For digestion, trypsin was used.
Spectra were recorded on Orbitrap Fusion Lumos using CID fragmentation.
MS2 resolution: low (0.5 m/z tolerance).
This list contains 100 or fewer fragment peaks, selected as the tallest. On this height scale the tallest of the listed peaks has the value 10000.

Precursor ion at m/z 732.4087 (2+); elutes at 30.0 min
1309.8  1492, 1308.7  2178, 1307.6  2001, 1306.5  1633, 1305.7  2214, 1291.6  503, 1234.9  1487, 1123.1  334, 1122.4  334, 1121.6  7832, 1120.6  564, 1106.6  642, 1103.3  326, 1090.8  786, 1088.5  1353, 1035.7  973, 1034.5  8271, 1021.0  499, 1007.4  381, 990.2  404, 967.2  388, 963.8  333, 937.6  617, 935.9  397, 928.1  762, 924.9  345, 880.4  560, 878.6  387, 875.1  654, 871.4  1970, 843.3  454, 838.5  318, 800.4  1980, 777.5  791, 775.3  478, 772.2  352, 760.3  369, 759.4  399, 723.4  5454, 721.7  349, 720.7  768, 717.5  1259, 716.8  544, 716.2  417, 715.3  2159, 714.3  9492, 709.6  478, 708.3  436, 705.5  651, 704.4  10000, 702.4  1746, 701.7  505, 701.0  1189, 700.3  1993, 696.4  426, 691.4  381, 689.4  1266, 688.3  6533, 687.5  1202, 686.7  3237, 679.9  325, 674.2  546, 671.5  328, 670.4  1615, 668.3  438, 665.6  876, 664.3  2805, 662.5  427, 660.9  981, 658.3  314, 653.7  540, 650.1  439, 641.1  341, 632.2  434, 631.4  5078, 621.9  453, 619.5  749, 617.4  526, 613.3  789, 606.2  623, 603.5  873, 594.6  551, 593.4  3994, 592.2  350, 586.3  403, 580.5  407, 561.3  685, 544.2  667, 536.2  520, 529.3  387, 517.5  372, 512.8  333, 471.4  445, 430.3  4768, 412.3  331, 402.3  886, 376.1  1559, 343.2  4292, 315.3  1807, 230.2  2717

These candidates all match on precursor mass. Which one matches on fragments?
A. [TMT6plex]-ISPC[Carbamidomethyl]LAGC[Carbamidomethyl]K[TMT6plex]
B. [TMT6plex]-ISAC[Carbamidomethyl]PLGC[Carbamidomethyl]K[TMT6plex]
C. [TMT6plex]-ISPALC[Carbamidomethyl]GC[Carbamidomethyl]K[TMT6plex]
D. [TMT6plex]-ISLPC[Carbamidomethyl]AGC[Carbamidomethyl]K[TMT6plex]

Answer: A ([TMT6plex]-ISPC[Carbamidomethyl]LAGC[Carbamidomethyl]K[TMT6plex]). Counting the matched b and y ions gives 17 for A, 15 for B, 13 for C and 15 for D.

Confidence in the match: 0.99
What each peak is: {"1034.5": "y7", "1121.6": "y8", "723.4": "precursor-H2O(2+)", "430.3": "b2", "343.2": "b1", "593.4": "y3", "664.3": "y4", "800.4": "b5", "871.4": "b6", "315.3": "a1", "376.1": "y1", "1088.5": "b8", "1035.7": "y7 13C", "402.3": "a2", "777.5": "y5", "937.6": "y6", "536.2": "y2", "1122.4": "y8 13C", "412.3": "b2-H2O"}